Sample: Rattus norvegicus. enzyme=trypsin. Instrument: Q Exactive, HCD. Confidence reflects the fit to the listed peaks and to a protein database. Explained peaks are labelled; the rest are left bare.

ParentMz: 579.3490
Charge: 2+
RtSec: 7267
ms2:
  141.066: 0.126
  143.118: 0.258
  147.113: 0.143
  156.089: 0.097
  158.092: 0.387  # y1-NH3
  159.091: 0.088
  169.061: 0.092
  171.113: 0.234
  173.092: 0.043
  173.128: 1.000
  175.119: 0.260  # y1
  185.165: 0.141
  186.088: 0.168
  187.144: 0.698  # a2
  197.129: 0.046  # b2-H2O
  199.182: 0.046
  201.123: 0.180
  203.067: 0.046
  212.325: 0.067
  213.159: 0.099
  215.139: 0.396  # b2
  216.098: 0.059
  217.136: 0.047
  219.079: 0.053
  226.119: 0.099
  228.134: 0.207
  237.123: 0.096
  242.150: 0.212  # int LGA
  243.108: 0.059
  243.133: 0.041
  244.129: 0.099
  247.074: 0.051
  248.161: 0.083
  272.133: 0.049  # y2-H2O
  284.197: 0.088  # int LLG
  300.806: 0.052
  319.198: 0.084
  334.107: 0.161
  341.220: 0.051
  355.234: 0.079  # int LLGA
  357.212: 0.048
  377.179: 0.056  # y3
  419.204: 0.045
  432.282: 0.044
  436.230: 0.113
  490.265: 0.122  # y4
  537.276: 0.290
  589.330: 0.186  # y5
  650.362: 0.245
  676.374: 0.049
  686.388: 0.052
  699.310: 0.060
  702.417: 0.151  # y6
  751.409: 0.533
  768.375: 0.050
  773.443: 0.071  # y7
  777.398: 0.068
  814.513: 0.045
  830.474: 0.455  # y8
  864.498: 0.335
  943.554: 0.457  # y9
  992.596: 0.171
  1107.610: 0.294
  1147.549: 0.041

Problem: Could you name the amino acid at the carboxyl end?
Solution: That is arginine (R).

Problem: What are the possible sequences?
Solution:
1. TLLGALVLSDR (confident)
Looks chimeric with: VAGLLVLNYSHDYNHWLATK, charge 4, m/z 579.30; its peaks: 147.113 y1, 171.113 b2, 228.134 b3, 248.161 y2, 319.198 y3, 341.220 b4, 432.282 y4, 1147.549 y9